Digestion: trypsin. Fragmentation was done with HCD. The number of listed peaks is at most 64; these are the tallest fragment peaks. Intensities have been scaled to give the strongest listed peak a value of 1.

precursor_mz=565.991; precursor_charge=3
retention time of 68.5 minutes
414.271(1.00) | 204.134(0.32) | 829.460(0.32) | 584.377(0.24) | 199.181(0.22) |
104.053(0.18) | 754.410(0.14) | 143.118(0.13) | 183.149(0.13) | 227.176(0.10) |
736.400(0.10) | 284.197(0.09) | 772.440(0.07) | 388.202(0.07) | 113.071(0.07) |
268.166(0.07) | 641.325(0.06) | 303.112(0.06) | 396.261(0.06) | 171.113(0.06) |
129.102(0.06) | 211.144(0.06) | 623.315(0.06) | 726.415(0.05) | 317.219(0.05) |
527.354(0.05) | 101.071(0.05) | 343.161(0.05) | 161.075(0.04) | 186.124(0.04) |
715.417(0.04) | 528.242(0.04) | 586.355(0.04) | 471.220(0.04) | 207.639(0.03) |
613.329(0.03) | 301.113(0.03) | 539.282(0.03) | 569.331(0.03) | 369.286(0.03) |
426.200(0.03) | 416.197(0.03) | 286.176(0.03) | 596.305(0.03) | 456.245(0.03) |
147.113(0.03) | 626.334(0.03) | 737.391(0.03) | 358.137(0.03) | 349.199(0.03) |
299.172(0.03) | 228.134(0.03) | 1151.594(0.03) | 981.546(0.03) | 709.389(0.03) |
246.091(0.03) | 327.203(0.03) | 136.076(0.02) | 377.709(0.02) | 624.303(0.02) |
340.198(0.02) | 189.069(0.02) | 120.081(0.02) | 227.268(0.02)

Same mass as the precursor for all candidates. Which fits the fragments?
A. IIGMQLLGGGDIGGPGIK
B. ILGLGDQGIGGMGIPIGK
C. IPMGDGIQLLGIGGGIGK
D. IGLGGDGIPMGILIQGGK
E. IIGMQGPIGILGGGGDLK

Candidate B, ILGLGDQGIGGMGIPIGK. Series b and y, matched ions: 6 for A, 15 for B, 4 for C, 4 for D and 3 for E.

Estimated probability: 0.99
Fragment annotation: 147.113 -> y1, 204.134 -> y2, 317.219 -> y3, 414.271 -> y4, 207.639 -> y4++, 527.354 -> y5, 584.377 -> y6, 715.417 -> y7, 772.440 -> y8, 829.460 -> y9, 227.176 -> b2, 284.197 -> b3, 569.331 -> b6, 754.410 -> b8, 981.546 -> b11, 129.102 -> y1-H2O, 186.124 -> y2-H2O, 396.261 -> y4-H2O, 736.400 -> b8-H2O, 1151.594 -> b13-H2O, 199.181 -> a2, 726.415 -> a8, 143.118 -> internal-LG-CO, 161.075 -> internal-GM-CO, 171.113 -> internal-LG, 183.149 -> internal-IP-CO, 189.069 -> internal-GM, 211.144 -> internal-IP, 228.134 -> internal-GLG, 246.091 -> internal-GGM, 268.166 -> internal-GIP, 299.172 -> internal-QGI, 301.113 -> internal-GDQ, 303.112 -> internal-GGMG, 343.161 -> internal-GLGD, 358.137 -> internal-GDQG, 101.071 -> imm. Q, 104.053 -> imm. M